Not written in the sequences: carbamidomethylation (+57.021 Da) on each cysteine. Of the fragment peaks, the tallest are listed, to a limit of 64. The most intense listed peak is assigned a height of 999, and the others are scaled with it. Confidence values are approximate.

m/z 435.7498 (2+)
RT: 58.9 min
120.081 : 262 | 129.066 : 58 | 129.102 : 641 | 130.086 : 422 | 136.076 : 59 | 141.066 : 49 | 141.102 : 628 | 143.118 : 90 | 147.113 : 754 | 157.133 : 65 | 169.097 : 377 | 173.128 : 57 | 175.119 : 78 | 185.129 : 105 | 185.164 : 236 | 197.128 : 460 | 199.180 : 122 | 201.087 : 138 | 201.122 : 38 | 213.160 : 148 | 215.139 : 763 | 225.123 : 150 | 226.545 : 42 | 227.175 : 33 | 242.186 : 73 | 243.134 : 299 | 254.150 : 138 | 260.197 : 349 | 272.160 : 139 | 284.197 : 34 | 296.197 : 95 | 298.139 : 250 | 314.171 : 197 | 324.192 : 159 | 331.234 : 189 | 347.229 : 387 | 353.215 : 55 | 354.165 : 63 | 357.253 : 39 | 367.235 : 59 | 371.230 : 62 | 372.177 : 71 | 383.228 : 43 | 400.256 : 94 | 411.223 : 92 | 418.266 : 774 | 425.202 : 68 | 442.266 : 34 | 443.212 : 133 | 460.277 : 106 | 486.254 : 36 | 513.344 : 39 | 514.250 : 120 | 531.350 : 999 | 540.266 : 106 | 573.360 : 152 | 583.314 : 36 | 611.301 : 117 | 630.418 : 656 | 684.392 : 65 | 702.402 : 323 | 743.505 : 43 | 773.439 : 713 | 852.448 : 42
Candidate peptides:
1. PAELEALK | 99%
Chemical formula: C39H67N9O13; Calculated mass: 869.4858 Da; Mass error: -0.9 ppm; Protein: ABC-type dipeptide/oligopeptide/nickel transport system, permease component (Ferpe_0613, H9UB50); Taxon: Fervidobacterium pennivorans; Cleavage: one end was not made by the enzyme; Order not shown by the fragments: none
Ion assignments: [(147.113, "y1"), (773.439, "y7"), (129.102, "y1-18"), (141.102, "a2"), (130.086, "y1-17"), (169.097, "b2"), (260.197, "y2"), (702.402, "y6"), (298.139, "b3"), (314.171, "internal-AEL"), (331.234, "y3"), (573.360, "y5"), (443.212, "internal-AELE"), (611.301, "b6"), (540.266, "b5"), (460.277, "y4"), (411.223, "b4"), (242.186, "y2-18"), (372.177, "internal-ELE"), (684.392, "y6-18"), (354.165, "internal-ELE-18"), (383.228, "a4"), (442.266, "y4-18")]

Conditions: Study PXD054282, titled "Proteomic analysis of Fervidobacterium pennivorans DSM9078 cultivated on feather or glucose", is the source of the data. The sample was obtained from Fervidobacterium pennivorans DSM 9078. Experimental condition: strain: DSM 9078; genome: CP003260. Digestion enzyme: trypsin. These spectra were measured on Orbitrap Exploris 480.